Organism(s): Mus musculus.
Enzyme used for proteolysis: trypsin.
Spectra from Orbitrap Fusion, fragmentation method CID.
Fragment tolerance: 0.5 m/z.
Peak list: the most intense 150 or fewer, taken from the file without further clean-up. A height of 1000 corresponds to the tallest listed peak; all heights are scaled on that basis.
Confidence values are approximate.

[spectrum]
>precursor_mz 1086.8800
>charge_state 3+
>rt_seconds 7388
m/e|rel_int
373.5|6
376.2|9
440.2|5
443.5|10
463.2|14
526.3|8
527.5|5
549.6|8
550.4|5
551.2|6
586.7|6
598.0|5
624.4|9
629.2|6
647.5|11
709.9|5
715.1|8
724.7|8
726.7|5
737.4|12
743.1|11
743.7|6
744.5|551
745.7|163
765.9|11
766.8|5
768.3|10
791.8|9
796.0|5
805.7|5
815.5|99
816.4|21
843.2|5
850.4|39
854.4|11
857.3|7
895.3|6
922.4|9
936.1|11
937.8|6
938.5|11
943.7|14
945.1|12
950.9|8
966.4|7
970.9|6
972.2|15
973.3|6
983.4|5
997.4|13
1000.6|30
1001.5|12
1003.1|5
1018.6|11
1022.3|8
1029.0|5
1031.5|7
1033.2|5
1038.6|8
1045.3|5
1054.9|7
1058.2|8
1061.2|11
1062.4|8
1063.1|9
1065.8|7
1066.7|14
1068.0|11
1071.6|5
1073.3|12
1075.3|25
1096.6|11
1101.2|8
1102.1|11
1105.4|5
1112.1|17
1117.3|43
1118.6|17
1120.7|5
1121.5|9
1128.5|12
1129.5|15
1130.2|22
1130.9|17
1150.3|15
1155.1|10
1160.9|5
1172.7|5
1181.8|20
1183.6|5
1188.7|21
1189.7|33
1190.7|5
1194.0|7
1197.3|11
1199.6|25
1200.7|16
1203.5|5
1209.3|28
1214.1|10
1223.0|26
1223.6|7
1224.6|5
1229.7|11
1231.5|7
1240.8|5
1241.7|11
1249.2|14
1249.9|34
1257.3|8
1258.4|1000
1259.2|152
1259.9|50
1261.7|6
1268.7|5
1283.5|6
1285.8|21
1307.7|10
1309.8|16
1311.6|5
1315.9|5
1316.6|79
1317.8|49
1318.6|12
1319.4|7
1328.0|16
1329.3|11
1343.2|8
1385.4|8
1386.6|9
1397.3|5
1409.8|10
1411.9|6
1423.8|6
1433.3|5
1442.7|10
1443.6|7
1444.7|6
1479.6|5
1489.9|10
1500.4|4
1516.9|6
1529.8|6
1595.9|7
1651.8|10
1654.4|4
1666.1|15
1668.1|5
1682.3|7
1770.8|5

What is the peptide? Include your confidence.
{"[+229.1629]-AAAT[+79.9663]PEPAVAQPDSTALEGATGQAPPSSK[+229.1629]": "almost certain"}

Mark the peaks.
744.5 -> y5, 815.5 -> y6, 816.4 -> y6 M+1, 850.4 -> b6, 1000.6 -> y8, 1001.5 -> y8 M+1, 1130.2 -> b21++, 1188.7 -> b10, 1209.3 -> b24-H3PO4++, 1258.4 -> b24++, 1316.6 -> b11, 1317.8 -> b11 M+1